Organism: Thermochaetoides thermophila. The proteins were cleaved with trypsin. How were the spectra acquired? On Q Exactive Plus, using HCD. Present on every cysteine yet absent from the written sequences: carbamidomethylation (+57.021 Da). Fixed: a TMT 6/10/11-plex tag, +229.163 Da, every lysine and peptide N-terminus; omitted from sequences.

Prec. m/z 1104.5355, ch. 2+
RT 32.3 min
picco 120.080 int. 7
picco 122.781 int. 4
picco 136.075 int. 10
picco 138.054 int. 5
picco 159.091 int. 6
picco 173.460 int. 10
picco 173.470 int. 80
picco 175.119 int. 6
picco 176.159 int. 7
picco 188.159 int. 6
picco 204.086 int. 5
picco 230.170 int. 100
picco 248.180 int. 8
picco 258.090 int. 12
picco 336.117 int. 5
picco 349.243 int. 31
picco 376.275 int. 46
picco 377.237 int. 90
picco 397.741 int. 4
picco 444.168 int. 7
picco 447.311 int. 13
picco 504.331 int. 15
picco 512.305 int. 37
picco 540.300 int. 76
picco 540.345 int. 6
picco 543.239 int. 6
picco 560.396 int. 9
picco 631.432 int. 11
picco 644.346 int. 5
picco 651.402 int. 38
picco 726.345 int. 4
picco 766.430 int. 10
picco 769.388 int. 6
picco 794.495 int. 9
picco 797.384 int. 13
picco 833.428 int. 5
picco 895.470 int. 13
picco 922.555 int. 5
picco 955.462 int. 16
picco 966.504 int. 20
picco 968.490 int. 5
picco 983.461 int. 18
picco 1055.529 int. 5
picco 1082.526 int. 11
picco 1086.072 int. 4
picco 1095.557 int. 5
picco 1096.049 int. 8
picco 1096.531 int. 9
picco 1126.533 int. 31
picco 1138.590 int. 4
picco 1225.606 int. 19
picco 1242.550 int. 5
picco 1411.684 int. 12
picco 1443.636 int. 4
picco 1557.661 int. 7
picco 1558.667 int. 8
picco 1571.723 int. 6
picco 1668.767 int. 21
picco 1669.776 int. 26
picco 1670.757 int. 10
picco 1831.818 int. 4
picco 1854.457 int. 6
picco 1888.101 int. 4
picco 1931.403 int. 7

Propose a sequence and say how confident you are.
FYPCWVCAEDFQK
Reliability: 99%
Could also be: none close

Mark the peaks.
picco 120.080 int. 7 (imm(F))
picco 122.781 int. 4 (?)
picco 136.075 int. 10 (imm(Y))
picco 138.054 int. 5 (?)
picco 159.091 int. 6 (imm(W))
picco 173.460 int. 10 (?)
picco 173.470 int. 80 (?)
picco 175.119 int. 6 (?)
picco 176.159 int. 7 (?)
picco 188.159 int. 6 (?)
picco 204.086 int. 5 (?)
picco 230.170 int. 100 (intact tag)
picco 248.180 int. 8 (?)
picco 258.090 int. 12 (int PC)
picco 336.117 int. 5 (?)
picco 349.243 int. 31 (a1)
picco 376.275 int. 46 (y1)
picco 377.237 int. 90 (b1)
picco 397.741 int. 4 (?)
picco 444.168 int. 7 (int PCW)
picco 447.311 int. 13 (?)
picco 504.331 int. 15 (y2)
picco 512.305 int. 37 (a2)
picco 540.300 int. 76 (b2)
picco 540.345 int. 6 (?)
picco 543.239 int. 6 (int PCWV)
picco 560.396 int. 9 (?)
picco 631.432 int. 11 (?)
picco 644.346 int. 5 (?)
picco 651.402 int. 38 (y3)
picco 726.345 int. 4 (?)
picco 766.430 int. 10 (y4)
picco 769.388 int. 6 (a4)
picco 794.495 int. 9 (?)
picco 797.384 int. 13 (b4)
picco 833.428 int. 5 (?)
picco 895.470 int. 13 (y5)
picco 922.555 int. 5 (?)
picco 955.462 int. 16 (a5)
picco 966.504 int. 20 (y6)
picco 968.490 int. 5 (?)
picco 983.461 int. 18 (b5)
picco 1055.529 int. 5 (?)
picco 1082.526 int. 11 (b6)
picco 1086.072 int. 4 (?)
picco 1095.557 int. 5 (?)
picco 1096.049 int. 8 (?)
picco 1096.531 int. 9 (?)
picco 1126.533 int. 31 (y7)
picco 1138.590 int. 4 (?)
picco 1225.606 int. 19 (y8)
picco 1242.550 int. 5 (b7)
picco 1411.684 int. 12 (y9)
picco 1443.636 int. 4 (?)
picco 1557.661 int. 7 (b10)
picco 1558.667 int. 8 (b10+i)
picco 1571.723 int. 6 (y10)
picco 1668.767 int. 21 (y11)
picco 1669.776 int. 26 (y11+i)
picco 1670.757 int. 10 (?)
picco 1831.818 int. 4 (y12)
picco 1854.457 int. 6 (?)
picco 1888.101 int. 4 (?)
picco 1931.403 int. 7 (?)

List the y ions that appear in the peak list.
y1, y2, y3, y4, y5, y6, y7, y8, y9, y10, y11 and y12.

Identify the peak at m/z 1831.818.
The peak at m/z 1831.818 is the ion y12, which here means the last 12 residues (YPCWVCAEDFQK), charge 1+.

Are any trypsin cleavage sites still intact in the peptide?
Zero.

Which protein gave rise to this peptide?
Sulfhydryl oxidase (CTHT_0048490, G0SB10, Chaetomium thermophilum), residues 117 to 129.